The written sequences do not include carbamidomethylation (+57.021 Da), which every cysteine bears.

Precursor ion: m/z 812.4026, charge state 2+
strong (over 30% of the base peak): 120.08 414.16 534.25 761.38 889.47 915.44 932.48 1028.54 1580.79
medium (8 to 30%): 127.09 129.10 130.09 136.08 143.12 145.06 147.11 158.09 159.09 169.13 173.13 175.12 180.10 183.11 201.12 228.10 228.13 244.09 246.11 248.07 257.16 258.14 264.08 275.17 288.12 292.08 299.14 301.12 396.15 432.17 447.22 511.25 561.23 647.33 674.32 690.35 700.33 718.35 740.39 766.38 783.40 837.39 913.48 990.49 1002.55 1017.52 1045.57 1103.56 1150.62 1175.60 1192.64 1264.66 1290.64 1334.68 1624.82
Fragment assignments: immonium F at 120.08; y1-H2O at 129.10; y1-NH3 at 130.09; b2 at 145.06; y1 at 147.11; internal LS-CO at 173.13; internal LS-H2O at 183.11; internal LS at 201.12; b3-H2O at 228.10; internal NL at 228.13; internal DQ at 244.09; b3 at 246.11; y2-H2O at 257.16; y2-NH3 at 258.14; y2 at 275.17; internal TAD at 288.12; b4-H2O at 299.14; internal GDQ at 301.12; b5-H2O at 414.16; b5 at 432.17; y4 at 447.22; y5 at 534.25; b6-H2O at 561.23; b7-H2O at 674.32; y7 at 761.38; y8 at 932.48; y9-NH3 at 1028.54; y9 at 1045.57; y10-NH3 at 1175.60; y10 at 1192.64; y11-NH3 at 1290.64
Ranking: {"SGTADFLK(+43.01)NLSGDQK": "very likely, 90%"}
Molecular formula: C68H110N20O26
Theoretical neutral mass: 1622.7900 Da
Cleavages seen: 10 of 14
Source protein: Chaperone protein HtpG (htpG, Q9I3C5)
Neutral mass: 1622.791 Da

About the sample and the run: This one is from Pseudomonas aeruginosa BWHPSA046. Sample conditions: strain: PAO1; material: total cell lysate; extract: streptavidin enrichment of desthiobiotin-clicked proteins. The sample was digested using trypsin. Measured on Q Exactive Plus. The peak lists were processed by MaxQuant, which moves fragments of known charge to their 1+ m/z.